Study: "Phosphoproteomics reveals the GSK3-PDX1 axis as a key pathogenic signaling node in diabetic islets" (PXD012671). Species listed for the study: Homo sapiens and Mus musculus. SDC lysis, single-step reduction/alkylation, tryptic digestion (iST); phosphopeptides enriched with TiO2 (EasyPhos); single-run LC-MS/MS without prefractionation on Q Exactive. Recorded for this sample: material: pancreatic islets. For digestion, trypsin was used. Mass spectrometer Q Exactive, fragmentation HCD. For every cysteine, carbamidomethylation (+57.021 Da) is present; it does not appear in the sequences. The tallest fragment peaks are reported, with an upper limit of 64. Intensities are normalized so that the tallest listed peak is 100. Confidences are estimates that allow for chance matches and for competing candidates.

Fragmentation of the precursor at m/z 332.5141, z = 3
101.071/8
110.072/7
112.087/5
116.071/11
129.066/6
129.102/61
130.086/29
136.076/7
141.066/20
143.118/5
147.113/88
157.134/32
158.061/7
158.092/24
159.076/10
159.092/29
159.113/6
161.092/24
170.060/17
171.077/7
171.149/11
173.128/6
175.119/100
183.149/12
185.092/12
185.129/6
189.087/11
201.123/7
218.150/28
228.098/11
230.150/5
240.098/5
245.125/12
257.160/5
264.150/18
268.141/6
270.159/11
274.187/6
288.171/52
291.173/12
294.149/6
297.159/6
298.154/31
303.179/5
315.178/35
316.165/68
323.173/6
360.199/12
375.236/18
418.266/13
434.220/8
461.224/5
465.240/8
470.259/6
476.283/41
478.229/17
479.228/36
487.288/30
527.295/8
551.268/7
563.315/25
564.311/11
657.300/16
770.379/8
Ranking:
1. KPLEESHR [0.90]
Elemental formula: C42H70N14O14
Precursor error: +0.9 ppm
Backbone bonds with an ion: 4 of 7
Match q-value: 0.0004
Observed mass: 994.520 Da
Labelled peaks: 175.119 y1, 158.092 y1-NH3, 657.300 y5, 770.379 y6, 434.220 y7++, 110.072 imm H, 112.087 imm R-NH3